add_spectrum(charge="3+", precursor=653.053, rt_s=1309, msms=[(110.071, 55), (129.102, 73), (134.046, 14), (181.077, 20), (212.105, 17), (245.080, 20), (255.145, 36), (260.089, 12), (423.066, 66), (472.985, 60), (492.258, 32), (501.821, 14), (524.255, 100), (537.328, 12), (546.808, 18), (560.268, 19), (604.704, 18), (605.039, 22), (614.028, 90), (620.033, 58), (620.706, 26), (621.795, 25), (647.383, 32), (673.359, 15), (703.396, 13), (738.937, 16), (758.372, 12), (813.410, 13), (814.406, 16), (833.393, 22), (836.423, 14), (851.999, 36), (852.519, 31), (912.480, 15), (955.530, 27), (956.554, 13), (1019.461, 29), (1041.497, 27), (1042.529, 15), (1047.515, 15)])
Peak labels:
| m/z | ion |
|---|---|
| 255.15 | y(2) |
| 501.82 | y(8)(2+) |
| 537.33 | y(9)(2+) |
| 955.53 | b(9) |
| 546.81 | b(10)(2+) |
| 738.94 | b(13)(2+) |
| 852.00 | b(15)(2+) |
| 647.38 | precursor-NH3(3+) |
| 110.07 | imm H |
What it could be:
- KRAQSELAAHQKKILHV | 0.90
Elemental formula: C86H149N29O23 | Intensity explained: 21% | Bonds covered: 5 of 16 | From protein: Proteasome subunit alpha type-1 (PSMA1, P25786) | Measured neutral mass: 1956.137 Da | Order taken from the database: K1-A8, Q11-K13, H16-V17

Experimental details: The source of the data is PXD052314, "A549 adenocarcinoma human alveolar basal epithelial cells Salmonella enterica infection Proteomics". Organisms in this study: Escherichia coli and Homo sapiens. Sample details: strain: A549; material: cells. The spectra come from peptides that were not subjected to protease digestion. Which instrument and fragmentation? Orbitrap Exploris 480 and HCD.